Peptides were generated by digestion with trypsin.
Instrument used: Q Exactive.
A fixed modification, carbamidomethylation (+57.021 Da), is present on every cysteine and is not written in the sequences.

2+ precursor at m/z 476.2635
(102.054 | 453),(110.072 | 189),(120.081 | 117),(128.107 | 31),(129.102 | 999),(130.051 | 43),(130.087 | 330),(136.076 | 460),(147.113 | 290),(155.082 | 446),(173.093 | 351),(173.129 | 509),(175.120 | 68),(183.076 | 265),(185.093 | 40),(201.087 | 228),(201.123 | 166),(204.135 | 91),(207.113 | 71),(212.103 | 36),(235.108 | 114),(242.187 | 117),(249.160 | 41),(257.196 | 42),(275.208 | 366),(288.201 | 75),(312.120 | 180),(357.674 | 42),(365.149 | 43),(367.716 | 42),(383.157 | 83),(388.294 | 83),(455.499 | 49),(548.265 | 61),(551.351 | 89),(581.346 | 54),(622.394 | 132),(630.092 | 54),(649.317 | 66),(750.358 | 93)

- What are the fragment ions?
  147.113 y1+ +K | 275.208 y2+ +K | 388.294 y3+ +I | 551.351 y4+ +Y | 622.394 y5+ +A | 201.087 b2+ +EA | 129.102 y1-H2O+ | 130.087 y1-NH3+ | 257.196 y2-H2O+ | 183.076 b2-H2O+ | 312.120 b3-H2O+ | 383.157 b4-H2O+ | 102.054 a1+ | 173.093 a2+ | 207.113 AY-CO internal | 235.108 AY internal | 242.187 IK internal | 136.076 immonium Y

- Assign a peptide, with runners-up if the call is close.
  EAEAYIKK
Posterior probability: 99%

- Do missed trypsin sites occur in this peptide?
  Missed sites: 1, after K7.